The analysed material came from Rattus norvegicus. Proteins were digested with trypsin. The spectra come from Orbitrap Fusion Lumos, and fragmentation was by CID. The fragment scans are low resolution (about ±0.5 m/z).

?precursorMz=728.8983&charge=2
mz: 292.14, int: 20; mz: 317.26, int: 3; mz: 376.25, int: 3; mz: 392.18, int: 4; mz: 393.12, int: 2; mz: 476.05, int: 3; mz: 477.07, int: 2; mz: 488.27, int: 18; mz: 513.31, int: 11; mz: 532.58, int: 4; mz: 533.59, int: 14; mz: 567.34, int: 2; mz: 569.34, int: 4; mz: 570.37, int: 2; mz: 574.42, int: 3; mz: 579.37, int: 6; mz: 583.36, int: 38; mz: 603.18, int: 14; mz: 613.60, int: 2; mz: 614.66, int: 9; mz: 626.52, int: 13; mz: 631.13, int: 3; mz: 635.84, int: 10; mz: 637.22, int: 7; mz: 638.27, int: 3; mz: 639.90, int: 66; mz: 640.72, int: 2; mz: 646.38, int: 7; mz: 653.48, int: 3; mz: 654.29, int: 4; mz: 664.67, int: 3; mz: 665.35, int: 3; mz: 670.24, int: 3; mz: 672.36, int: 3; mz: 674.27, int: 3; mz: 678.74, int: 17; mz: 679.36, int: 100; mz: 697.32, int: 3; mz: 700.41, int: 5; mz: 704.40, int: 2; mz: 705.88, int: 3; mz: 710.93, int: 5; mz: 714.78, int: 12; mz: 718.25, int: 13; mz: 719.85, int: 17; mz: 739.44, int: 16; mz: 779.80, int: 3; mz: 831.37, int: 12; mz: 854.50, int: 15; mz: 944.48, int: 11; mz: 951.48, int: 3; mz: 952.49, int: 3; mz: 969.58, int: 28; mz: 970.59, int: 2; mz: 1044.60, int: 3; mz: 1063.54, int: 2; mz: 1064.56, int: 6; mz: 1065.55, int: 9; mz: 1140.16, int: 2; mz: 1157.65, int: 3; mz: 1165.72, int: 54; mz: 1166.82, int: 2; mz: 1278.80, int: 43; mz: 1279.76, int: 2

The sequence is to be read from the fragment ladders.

The precursor at m/z 728.8983 with charge 2+ has a neutral mass of 1455.782 Da.

y series, C-terminal residue first, counted from water plus a proton (19.018):
y2 292.14: +273.12 = possibly C(+57.02) + L/I, or S + W (order not shown)
y4 488.27: +196.13 = possibly P + V (order not shown)
y5 603.18: +114.91 = D
y6 718.25: +115.07 = D
y7 831.37: +113.12 = L/I
y8 944.48: +113.11 = L/I
Remaining mass between the last y ion and MH+: 512.31 = possibly P + W, after taking off the terminal +229.16 (order not shown)

b series | from N-terminus | start H+ (1.007):
b1 317.26: +316.25 = S with the terminal +229.16
b3 513.31: +196.05 = possibly P + V (order not shown)
b4 626.52: +113.21 = L/I
b5 739.44: +112.92 = L/I
b6 854.50: +115.06 = D
b7 969.58: +115.08 = D
b9 1165.72: +196.14 = possibly P + V (order not shown)
b10 1278.80: +113.08 = L/I
MH+ - H2O - last b ion: 159.98 = C(+57.02)

Sequence with mass gaps: [TMT6plex]-S<gap 196.05>LLDD<gap 196.14>LC[Carbamidomethyl]. Mass does not tell L from I, so L stands for either.

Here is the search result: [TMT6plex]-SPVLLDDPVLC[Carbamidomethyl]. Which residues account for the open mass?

196.05 Da is PV, whose residues add up to 196.121.
196.14 Da is PV, whose residues add up to 196.121.
Peptide mass: 1455.785 Da (calculated).

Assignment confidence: 99%
Peak assignments: 292.14 y2, 488.27 y4, 603.18 y5, 718.25 y6, 831.37 y7, 944.48 y8, 317.26 b1, 513.31 b3, 626.52 b4, 739.44 b5, 854.50 b6, 969.58 b7, 1165.72 b9, 1278.80 b10, 951.48 b7-H2O, 719.85 p-H2O^2, 970.59 b7+i, 1166.82 b9+i, 1279.76 b10+i